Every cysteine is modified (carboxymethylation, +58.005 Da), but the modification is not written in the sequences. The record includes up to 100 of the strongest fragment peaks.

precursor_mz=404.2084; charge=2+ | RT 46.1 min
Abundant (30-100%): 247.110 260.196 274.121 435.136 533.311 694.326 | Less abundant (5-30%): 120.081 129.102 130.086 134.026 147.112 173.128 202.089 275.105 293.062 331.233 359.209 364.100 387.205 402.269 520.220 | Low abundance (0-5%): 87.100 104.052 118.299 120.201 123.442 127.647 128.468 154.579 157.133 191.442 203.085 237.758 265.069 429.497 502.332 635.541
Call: LCMAALK, probability 99%
Modifications: only the fixed ones
Theoretical neutral mass: 806.4030 Da
Mass error: -1.0 ppm
Intensity explained: 84%
Bond coverage: 6 of 6
Residues the ladder does not order: none
Assignments:
104.05  M immonium
129.10  y1-H2O
130.09  y1-NH3
147.11  y1
203.09  MA internal
247.11  a2
260.20  y2
265.07  CM-CO internal
274.12  MAA internal
275.11  b2
293.06  CM internal
331.23  y3
364.10  CMA internal
387.21  MAAL internal
402.27  y4
435.14  CMAA internal
533.31  y5
694.33  y6

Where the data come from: Origin (species): Homo sapiens. Recorded for this sample: strain: adipose-derived mesenchymal stromal cells; material: conditioned medium; treatment: none (resting); extract: proteins retained on 3 kDa filter. The digestion used trypsin. Mass spectrometer used: Orbitrap Fusion.